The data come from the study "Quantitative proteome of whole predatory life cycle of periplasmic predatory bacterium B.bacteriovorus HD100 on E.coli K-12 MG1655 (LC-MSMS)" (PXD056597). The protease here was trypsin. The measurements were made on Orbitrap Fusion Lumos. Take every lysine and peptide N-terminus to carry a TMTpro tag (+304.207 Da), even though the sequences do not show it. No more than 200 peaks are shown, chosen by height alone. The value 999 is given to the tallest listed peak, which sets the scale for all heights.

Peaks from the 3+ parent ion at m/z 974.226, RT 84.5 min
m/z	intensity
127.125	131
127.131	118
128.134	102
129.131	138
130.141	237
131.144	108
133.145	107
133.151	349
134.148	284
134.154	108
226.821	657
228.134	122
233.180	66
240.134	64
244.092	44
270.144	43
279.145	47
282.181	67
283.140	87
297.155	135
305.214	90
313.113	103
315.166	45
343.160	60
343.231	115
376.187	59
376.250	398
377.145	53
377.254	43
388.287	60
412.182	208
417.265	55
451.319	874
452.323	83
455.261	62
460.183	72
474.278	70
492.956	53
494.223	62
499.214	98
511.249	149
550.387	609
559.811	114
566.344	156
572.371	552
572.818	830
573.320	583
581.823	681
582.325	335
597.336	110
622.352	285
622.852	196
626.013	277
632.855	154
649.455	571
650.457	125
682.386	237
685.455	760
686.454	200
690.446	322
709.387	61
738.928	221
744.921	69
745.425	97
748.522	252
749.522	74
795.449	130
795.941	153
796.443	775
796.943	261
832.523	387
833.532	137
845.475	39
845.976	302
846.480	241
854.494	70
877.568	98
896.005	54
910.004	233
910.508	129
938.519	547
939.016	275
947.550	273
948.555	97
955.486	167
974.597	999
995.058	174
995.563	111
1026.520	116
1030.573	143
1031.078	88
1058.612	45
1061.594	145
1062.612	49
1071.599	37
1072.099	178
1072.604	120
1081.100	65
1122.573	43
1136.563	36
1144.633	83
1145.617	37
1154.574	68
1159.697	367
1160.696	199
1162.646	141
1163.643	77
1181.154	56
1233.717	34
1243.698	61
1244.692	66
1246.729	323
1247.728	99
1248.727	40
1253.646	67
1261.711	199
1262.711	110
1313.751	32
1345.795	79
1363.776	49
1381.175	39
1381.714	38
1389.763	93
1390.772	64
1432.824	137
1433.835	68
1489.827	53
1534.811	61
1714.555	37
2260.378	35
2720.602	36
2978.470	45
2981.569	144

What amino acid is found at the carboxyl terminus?
K, lysine.

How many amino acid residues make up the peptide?
It contains 22 residues.

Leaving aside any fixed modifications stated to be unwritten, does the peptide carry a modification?
No modification to report.

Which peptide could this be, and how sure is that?
APVIFDNTVQVSVSPANEVVVK
Probability correct: 0.99

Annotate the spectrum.
127.125 tag reporter | 127.131 tag reporter | 128.134 tag reporter | 129.131 tag reporter | 130.141 tag reporter | 131.144 tag reporter | 133.145 tag reporter | 133.151 tag reporter | 134.148 tag reporter | 134.154 tag reporter | 283.140 internal PAN | 297.155 internal NTV-H2O | 305.214 tag ion | 315.166 internal NTV | 343.160 internal NEV | 376.187 internal IFD | 376.250 b1 | 377.145 internal FDN | 377.254 b1 13C | 412.182 internal PANE | 451.319 y1 | 452.323 y1 13C | 511.249 internal PANEV | 550.387 y2 | 572.371 b3 | 649.455 y3 | 650.457 y3 13C | 685.455 b4 | 686.454 b4 13C | 748.522 y4 | 749.522 y4 13C | 832.523 b5 | 833.532 b5 13C | 877.568 y5 | 947.550 b6 | 948.555 b6 13C | 1061.594 b7 | 1144.633 b8-H2O | 1145.617 b8-NH3 | 1159.697 y8 | 1160.696 y8 13C | 1162.646 b8 | 1163.643 b8 13C | 1233.717 a9 | 1243.698 b9-H2O | 1244.692 b9-NH3 | 1246.729 y9 | 1247.728 y9 13C | 1248.727 y9 13C2 | 1261.711 b9 | 1262.711 b9 13C | 1345.795 y10 | 1389.763 b10 | 1390.772 b10 13C | 1432.824 y11 | 1433.835 y11 13C

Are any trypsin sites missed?
No, none.

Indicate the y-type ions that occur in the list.
y1, y2, y3, y4, y5, y8, y9, y10 and y11.

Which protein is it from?
Large ribosomal subunit protein uL6 (rplF, Q6MJ27), residues 7 to 28.

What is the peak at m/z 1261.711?
The ion b9 gives the peak at m/z 1261.711; it corresponds to the first 9 residues (APVIFDNTV), charge 1+.